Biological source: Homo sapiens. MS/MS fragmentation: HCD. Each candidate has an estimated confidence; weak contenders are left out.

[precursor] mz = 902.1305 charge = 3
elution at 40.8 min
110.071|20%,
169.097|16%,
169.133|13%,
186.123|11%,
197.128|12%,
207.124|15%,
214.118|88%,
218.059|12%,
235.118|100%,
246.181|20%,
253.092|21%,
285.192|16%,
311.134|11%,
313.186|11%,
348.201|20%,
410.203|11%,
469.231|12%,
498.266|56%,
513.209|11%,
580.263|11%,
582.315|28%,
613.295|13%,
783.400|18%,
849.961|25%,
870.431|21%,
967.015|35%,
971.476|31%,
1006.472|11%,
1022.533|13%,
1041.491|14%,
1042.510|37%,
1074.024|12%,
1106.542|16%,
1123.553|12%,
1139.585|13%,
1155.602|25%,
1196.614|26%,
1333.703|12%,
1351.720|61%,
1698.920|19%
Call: GVVNC[Carbamidomethyl]LEPHPHLPVLATSGLDHDVK
Reliability: 90%
PTMs: carbamidomethylation on C5; Formula: C119H190N34O36S; Precursor error: -3.9 ppm; Stretches of unproven order: G1-E7, P8-H9, P10-L12, P13-V14, G19-L20, H22-D23, V24-K25
Marked peaks: 246.181 y2 +VK, 498.266 y4 +HD, 613.295 y5 +D, 783.400 y7 +GL, 870.431 y8 +S, 971.476 y9 +T, 1042.510 y10 +A, 1155.602 y11 +L, 1351.720 y13 +PV, 1698.920 y16 +PHL, 849.961 y16²⁺, 967.015 y18²⁺ +PH, 1006.472 b9, 1333.703 y13-H2O, 1022.533 y19-H2O²⁺, 513.209 b5-NH3, 169.133 PV-CO internal, 186.123 VN-CO internal, 197.128 PV internal, 207.124 PH-CO internal, 214.118 VN internal, 235.118 PH internal, 253.092 DH internal, 313.186 VVN internal, 348.201 PHL internal, 469.231 PHPH internal, 582.315 PHPHL internal, 110.071 H immonium